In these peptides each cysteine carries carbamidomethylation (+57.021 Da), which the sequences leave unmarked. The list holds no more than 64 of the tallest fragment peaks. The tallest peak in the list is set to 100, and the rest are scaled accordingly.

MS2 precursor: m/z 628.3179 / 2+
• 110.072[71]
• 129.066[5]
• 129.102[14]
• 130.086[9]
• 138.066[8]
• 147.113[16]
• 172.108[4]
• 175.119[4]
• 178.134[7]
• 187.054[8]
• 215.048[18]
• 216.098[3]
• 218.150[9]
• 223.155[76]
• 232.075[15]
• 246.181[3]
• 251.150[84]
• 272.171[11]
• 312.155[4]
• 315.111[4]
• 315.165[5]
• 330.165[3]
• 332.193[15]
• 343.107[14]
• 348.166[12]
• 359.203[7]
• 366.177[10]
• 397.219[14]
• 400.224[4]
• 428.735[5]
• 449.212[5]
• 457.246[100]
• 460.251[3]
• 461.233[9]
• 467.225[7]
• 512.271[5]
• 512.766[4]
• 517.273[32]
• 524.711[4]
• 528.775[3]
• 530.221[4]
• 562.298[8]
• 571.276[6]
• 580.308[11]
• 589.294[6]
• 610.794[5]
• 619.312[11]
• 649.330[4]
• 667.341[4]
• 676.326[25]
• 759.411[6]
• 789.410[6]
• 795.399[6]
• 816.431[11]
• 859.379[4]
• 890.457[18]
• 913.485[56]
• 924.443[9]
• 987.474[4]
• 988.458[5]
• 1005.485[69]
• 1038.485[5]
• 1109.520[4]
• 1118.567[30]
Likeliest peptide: HLDTISQENAK
Confidence: firm, 99%
Alternatives: none found
Mods: none; Calculated mass: 1254.6204 Da; Mass error: +0.7 ppm; Intensity explained: 61%; Species: Phaffia rhodozyma; Precursor neutral mass: 1254.621 Da; Residues whose order the peaks leave open: none
Fragment matches:
• 110.072[71] [immonium H]
• 129.066[5] [n/a]
• 129.102[14] [y1-18]
• 130.086[9] [y1-17]
• 138.066[8] [n/a]
• 147.113[16] [y1]
• 172.108[4] [n/a]
• 175.119[4] [n/a]
• 178.134[7] [n/a]
• 187.054[8] [n/a]
• 215.048[18] [n/a]
• 216.098[3] [int SQ]
• 218.150[9] [y2]
• 223.155[76] [a2]
• 232.075[15] [n/a]
• 246.181[3] [n/a]
• 251.150[84] [b2]
• 272.171[11] [n/a]
• 312.155[4] [int LDT-18]
• 315.111[4] [n/a]
• 315.165[5] [y3-17]
• 330.165[3] [int LDT]
• 332.193[15] [y3]
• 343.107[14] [n/a]
• 348.166[12] [b3-18]
• 359.203[7] [n/a]
• 366.177[10] [b3]
• 397.219[14] [n/a]
• 400.224[4] [n/a]
• 428.735[5] [n/a]
• 449.212[5] [b4-18]
• 457.246[100] [n/a]
• 460.251[3] [n/a]
• 461.233[9] [y4]
• 467.225[7] [b4]
• 512.271[5] [n/a]
• 512.766[4] [n/a]
• 517.273[32] [n/a]
• 524.711[4] [n/a]
• 528.775[3] [n/a]
• 530.221[4] [n/a]
• 562.298[8] [b5-18]
• 571.276[6] [n/a]
• 580.308[11] [b5]
• 589.294[6] [y5]
• 610.794[5] [n/a]
• 619.312[11] [prec-18^2]
• 649.330[4] [b6-18]
• 667.341[4] [b6]
• 676.326[25] [y6]
• 759.411[6] [n/a]
• 789.410[6] [y7]
• 795.399[6] [b7]
• 816.431[11] [n/a]
• 859.379[4] [n/a]
• 890.457[18] [y8]
• 913.485[56] [n/a]
• 924.443[9] [b8]
• 987.474[4] [y9-18]
• 988.458[5] [y9-17]
• 1005.485[69] [y9]
• 1038.485[5] [b9]
• 1109.520[4] [b10]
• 1118.567[30] [y10]

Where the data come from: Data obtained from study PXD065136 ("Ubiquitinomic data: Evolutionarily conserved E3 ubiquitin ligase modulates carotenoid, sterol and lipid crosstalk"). In terms of species, the sample is from Phaffia rhodozyma. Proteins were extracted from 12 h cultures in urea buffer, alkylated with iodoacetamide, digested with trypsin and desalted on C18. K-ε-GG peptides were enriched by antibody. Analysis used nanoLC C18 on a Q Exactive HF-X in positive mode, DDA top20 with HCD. The digest was prepared with trypsin. For these measurements the instrument was Q Exactive HF-X and fragmentation was done by HCD.